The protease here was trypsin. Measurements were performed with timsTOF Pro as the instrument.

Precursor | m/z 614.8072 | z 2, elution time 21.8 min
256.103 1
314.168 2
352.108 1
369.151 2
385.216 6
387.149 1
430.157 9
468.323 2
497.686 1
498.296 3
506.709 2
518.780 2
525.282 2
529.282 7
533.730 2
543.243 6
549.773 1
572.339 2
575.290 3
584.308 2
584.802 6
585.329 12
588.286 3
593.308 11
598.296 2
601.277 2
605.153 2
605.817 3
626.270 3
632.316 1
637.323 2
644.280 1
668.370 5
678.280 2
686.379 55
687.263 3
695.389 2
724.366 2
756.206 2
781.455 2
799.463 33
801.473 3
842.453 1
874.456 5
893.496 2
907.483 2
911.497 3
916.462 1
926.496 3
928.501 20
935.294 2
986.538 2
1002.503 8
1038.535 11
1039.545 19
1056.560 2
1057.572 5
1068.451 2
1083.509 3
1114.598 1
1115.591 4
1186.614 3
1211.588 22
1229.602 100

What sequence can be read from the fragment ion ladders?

Precursor: m/z 614.8072; charge: 2+; neutral mass: 1227.600 Da.

y ladder, read from the C-terminal end, beginning with water plus a proton (19.018):
y? 385.216: +366.198 = unidentified residues
y? 498.296: +113.080 = L/I
y? 585.329: +87.033 = S
y? 686.379: +101.050 = T
y? 799.463: +113.084 = L/I
y? 928.501: +129.038 = E
y? 1056.560: +128.059 = Q
Step from the final y ion to the whole peptide (MH+): 172.05 = possibly D + G (order not shown)

In the b series, reading runs from the N-terminus and begins at a proton (1.007):
b? 430.157: +429.150 = unidentified residues
b? 543.243: +113.086 = L/I
b? 644.280: +101.037 = T

These steps get as far as [172.05 Da]QELTSL[366.198 Da], leaving the gaps open. Each L may be isoleucine.

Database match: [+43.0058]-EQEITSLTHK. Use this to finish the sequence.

[+43.0058]-E accounts for the 172.05 gap (calc. 172.048).
THK accounts for the 366.198 gap (calc. 366.202).
Total: 1227.610 Da calculated, 1227.600 Da from the precursor.

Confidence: 0.90
Fragment annotation: 385.22 = y3, 430.16 = b3, 498.30 = y4, 543.24 = b4, 585.33 = y5, 626.27 = b5-H2O, 644.28 = b5, 668.37 = y6-H2O, 686.38 = y6, 781.46 = y7-H2O, 799.46 = y7, 928.50 = y8, 1038.54 = y9-H2O, 1039.55 = y9-NH3, 1056.56 = y9